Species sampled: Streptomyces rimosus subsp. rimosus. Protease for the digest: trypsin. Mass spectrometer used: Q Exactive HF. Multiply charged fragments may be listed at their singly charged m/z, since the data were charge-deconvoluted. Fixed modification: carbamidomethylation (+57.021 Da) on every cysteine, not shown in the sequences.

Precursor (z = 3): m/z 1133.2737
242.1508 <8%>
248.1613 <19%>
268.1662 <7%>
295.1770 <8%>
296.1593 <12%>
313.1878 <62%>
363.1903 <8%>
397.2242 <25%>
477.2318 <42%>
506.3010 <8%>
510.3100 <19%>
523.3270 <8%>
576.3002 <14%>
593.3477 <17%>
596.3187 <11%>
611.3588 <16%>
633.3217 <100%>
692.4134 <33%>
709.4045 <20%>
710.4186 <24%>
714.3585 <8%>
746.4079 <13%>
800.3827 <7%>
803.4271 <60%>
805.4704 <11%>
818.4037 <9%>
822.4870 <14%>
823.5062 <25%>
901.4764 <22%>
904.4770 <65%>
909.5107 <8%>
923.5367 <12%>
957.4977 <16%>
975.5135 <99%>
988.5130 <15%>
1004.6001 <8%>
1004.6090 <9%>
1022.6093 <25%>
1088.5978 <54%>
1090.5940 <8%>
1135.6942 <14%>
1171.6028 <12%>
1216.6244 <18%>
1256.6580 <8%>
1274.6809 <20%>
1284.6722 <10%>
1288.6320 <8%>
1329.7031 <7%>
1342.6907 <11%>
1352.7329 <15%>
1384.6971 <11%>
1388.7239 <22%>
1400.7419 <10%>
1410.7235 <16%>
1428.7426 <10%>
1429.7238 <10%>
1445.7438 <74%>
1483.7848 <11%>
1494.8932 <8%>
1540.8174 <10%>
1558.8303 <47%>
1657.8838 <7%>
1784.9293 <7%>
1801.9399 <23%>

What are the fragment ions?
y2 +TK = 248.1613, y3 +D = 363.1903, y4 +N = 477.2318, y5 +V = 576.3002, y6 +G = 633.3217, y7 +I = 746.4079, y8 +G = 803.4271, y9 +T = 904.4770, y10 +A = 975.5135, y11 +L = 1088.5978, y12 +W = 1274.6809, y13 +N = 1388.7239, y14 +G = 1445.7438, y15 +L = 1558.8303, y16 +V = 1657.8838, y18 +GS = 1801.9399, y18++ = 901.4764, y31+++ = 1090.5940, b3 +QAI = 313.1878, b5 +PL = 523.3270, b6 +W = 709.4045, b7 +L = 822.4870, b8 +T = 923.5367, b9 +V = 1022.6093, b10 +I = 1135.6942, b12 +CG = 1352.7329, b13 +M = 1483.7848, y10-H2O = 957.4977, y12-H2O = 1256.6580, y15-H2O = 1540.8174, y18-NH3 = 1784.9293, y27-NH3++ = 1429.7238, b3-H2O = 295.1770, b3-NH3 = 296.1593, b5-NH3 = 506.3010, b7-NH3 = 805.4704, b9-H2O = 1004.6001, PLW internal = 397.2242, IPLW internal = 510.3100, PLWLT internal = 611.3588

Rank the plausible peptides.
QAIPLWLTVICGMLGSVLGNWLATGIGVNDTK
ID confidence: very high
Other candidates: none close